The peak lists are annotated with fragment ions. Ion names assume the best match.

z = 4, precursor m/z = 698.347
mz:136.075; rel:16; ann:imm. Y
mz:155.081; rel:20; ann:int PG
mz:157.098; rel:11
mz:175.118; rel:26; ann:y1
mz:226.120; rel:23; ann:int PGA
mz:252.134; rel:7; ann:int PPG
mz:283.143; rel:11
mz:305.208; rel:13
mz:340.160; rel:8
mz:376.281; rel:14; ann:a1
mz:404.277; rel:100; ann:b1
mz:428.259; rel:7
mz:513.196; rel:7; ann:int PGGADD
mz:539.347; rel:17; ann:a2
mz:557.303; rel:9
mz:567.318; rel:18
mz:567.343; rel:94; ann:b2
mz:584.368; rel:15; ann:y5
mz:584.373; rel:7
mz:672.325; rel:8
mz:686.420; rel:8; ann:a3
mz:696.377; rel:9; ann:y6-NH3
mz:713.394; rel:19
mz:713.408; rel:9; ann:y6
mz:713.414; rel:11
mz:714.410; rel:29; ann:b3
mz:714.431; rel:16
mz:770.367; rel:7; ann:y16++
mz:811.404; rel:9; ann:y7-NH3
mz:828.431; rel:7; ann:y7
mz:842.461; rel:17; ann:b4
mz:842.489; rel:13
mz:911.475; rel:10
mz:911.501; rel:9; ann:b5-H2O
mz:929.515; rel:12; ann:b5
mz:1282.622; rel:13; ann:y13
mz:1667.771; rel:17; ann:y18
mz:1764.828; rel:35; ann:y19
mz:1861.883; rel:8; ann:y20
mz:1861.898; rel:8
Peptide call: [iTRAQ8plex]-VYFQSPPGAAGEGPGGADDEGPVRR
Conf.: firm
Lower-ranked matches: none
PTMs: an iTRAQ 8-plex tag on the N-terminus; Elemental formula: C114[13C]7H184N35[15N]O40; Share of listed intensity explained: 76%; Bonds covered: 13 of 24; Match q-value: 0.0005; Protein: Protein phosphatase 1 regulatory subunit 14 (PPP1R14B, A0ABI8AP52); Protein positions: 28-52; Species: Felis catus

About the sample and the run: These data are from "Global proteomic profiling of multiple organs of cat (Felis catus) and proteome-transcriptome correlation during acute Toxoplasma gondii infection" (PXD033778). The analysed material came from Felis catus. Conditions of this sample: time: 7 days post-infection. For digestion, trypsin was used. Analysis was carried out on TripleTOF 5600.